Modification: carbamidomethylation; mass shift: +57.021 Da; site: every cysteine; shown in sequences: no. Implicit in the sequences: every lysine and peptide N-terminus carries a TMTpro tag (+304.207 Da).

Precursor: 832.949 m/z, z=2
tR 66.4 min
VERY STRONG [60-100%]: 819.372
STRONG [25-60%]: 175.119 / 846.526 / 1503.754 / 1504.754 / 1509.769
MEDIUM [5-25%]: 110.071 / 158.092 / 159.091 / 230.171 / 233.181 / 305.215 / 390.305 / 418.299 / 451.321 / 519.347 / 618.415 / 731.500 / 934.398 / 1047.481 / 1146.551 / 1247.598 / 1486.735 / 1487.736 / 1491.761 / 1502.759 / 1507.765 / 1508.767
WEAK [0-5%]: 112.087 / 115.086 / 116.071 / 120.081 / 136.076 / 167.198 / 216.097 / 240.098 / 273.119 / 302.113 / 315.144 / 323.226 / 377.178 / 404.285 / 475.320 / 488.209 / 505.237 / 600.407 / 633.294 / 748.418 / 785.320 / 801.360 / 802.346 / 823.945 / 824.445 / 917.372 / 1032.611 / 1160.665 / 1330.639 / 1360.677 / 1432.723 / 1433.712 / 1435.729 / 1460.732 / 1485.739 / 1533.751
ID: LTVLDWQQSDR (prob. 99%)
Modifications: only the fixed ones
Chemical formula: C67[13C]7H118N18[15N]2O23
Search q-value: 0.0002
Protein: Transcription elongation factor, mitochondrial (TEFM, Q96QE5)
Location: 189-199
Observed mass: 1663.883 Da
Order taken from the database: S9-D10
Peak assignments: 112.09 imm R-NH3 | 158.09 y1-NH3 | 159.09 imm W | 175.12 y1 | 216.10 QS internal | 273.12 y2-NH3 | 302.11 DW internal | 305.22 whole tag | 315.14 WQ internal | 377.18 y3 | 390.31 a1 | 418.30 b1 | 488.21 y4-NH3 | 505.24 y4 | 519.35 b2 | 600.41 b3-H2O | 618.42 b3 | 633.29 y5 | 731.50 b4 | 801.36 y6-H2O | 802.35 y6-NH3 | 819.37 y6 | 823.95 precursor-H2O++ | 824.45 precursor-NH3++ | 846.53 b5 | 917.37 y7-NH3 | 934.40 y7 | 1032.61 b6 | 1047.48 y8 | 1146.55 y9 | 1160.67 b7 | 1247.60 y10

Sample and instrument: This sample is of Homo sapiens origin. Recorded for this sample: material: cells. Peptides were produced with trypsin as the protease. Fragmentation = HCD.